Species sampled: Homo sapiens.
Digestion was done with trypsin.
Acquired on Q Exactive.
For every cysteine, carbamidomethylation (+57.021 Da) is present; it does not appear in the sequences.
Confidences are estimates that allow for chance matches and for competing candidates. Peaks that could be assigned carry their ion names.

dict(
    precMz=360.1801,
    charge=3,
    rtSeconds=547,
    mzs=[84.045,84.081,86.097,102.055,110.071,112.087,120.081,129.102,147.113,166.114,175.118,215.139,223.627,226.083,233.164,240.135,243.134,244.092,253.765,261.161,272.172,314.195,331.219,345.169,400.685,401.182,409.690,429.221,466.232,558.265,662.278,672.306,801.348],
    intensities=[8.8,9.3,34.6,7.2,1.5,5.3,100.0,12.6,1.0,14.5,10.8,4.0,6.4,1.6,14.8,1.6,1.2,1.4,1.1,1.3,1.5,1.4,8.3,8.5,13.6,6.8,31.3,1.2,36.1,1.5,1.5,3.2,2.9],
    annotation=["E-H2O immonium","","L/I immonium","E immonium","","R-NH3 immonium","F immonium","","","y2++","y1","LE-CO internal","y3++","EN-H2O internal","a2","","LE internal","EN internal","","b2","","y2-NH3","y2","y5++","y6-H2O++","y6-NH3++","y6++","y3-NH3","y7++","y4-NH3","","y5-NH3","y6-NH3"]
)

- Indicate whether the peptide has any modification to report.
  None.

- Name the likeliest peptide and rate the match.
  FLENEDRR
Certainty: confident

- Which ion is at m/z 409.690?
  m/z 409.690 represents y6++, namely the last 6 residues (ENEDRR), charge 2+.

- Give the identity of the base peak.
  Ion: F immonium. m/z: 120.081. Corresponds to the immonium ion of phenylalanine.

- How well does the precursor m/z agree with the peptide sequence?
  Calc. m/z 360.1807, error -1.7 ppm.

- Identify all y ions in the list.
  y1, y2, y3, y5, y6 and y7.